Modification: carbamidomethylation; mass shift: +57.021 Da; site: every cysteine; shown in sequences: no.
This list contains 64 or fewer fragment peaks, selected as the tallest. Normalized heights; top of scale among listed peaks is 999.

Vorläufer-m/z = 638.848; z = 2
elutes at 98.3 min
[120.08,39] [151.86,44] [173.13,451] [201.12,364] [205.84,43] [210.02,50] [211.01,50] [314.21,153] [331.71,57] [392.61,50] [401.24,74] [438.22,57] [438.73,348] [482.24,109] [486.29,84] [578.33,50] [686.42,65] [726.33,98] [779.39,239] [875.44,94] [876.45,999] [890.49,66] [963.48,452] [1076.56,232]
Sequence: SILSPGGSCGPIK(+4), probability 85%
Mods: a SILAC label on K13 | Calculated monoisotopic mass: 1275.6795 Da | Matched intensity: 81% | Bonds covered: 5 of 12 | Neutral mass: 1275.681 Da
Annotation: [(173.13, "a2"), (201.12, "b2"), (314.21, "b3"), (401.24, "b4"), (438.73, "y9^2"), (482.24, "y10^2"), (578.33, "y5"), (779.39, "y8"), (876.45, "y9"), (963.48, "y10"), (1076.56, "y11")]

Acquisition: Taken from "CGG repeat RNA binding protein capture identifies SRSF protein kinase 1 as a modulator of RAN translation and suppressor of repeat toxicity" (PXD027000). Taxon: Homo sapiens. Sample conditions: strain: HEK293T; material: cells; extract: FLAG pull-down of PP7-tagged RNA. Enzymatic digestion was performed using trypsin. The spectra come from Orbitrap Fusion, and fragmentation was by HCD.